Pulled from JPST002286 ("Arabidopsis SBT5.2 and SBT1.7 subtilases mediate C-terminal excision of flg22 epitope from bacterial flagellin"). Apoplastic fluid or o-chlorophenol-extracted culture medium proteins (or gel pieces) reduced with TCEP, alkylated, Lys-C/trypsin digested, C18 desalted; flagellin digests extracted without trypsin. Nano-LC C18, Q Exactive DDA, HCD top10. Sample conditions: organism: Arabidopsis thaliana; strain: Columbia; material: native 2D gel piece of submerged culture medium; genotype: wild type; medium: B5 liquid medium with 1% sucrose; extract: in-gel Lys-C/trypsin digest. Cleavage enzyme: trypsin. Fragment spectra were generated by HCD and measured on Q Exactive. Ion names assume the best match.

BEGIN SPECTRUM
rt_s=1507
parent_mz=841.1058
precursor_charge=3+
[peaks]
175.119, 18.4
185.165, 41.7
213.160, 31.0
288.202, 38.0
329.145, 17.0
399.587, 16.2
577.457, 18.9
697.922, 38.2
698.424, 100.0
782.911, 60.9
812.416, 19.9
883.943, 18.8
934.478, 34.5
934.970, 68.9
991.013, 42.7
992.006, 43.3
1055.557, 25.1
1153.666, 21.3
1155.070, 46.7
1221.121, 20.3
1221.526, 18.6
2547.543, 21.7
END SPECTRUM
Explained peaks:
m/z 175.119: y1
m/z 185.165: a2
m/z 213.160: b2
m/z 288.202: y2
m/z 329.145: int(AEQ)
m/z 782.911: y13²⁺
m/z 883.943: y15²⁺
m/z 934.478: y16²⁺
m/z 991.013: y17²⁺
m/z 1155.070: y20²⁺
Putative peptide: IVAEQLTSDHNAALEEVRQELR
Posterior probability: 90%
Could also be: none
Mods: none | Mass error: +0.9 ppm | Observed mass: 2520.296 Da | Order taken from the database: I1-V2, A3-Q5, S8-D9, H10-E20